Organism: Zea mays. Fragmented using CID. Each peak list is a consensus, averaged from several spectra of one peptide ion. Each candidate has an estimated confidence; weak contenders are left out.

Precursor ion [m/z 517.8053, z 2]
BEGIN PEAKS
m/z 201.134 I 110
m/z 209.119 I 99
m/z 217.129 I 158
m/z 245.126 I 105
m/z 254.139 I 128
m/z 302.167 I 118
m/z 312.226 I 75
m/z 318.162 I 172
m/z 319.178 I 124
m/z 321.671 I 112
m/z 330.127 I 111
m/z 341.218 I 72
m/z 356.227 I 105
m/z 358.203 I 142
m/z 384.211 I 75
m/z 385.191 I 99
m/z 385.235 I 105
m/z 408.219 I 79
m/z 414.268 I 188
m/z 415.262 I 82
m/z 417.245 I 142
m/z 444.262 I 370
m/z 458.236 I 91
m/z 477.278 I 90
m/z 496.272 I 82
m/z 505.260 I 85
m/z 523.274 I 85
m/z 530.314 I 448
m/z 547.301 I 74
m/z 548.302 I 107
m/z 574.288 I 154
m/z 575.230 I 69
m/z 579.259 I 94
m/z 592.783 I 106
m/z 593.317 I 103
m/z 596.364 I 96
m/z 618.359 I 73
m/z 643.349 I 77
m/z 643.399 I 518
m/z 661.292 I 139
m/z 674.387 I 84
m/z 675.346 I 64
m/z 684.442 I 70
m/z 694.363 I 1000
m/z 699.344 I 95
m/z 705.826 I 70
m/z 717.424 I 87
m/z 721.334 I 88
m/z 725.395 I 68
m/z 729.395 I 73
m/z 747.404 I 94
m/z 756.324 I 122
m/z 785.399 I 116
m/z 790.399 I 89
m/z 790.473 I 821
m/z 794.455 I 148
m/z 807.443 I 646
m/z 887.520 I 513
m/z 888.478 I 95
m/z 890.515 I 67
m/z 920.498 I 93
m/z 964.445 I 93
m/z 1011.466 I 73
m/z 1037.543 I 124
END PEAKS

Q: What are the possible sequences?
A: FPFILVGNK
Confidence: very high

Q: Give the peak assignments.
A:
| m/z | ion |
|---|---|
| 790.473 | y7 |
| 643.399 | y6 |
| 887.520 | y8 |
| 530.314 | y5 |
| 444.262 | y8++ |
| 318.162 | y3 |
| 217.129 | a2 |
| 358.203 | int PFI |
| 417.245 | y4 |
| 245.126 | b2 |
| 209.119 | y4++ |
| 888.478 | b8 |
| 477.278 | a4 |
| 717.424 | b6 |
| 505.260 | b4 |
| 618.359 | b5 |

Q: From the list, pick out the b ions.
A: b2, b4, b5, b6 and b8.

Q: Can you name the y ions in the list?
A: y3, y4, y5, y6, y7 and y8.

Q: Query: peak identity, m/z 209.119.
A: Identity of m/z 209.119: y4++ - the last 4 residues (VGNK), charge 2+.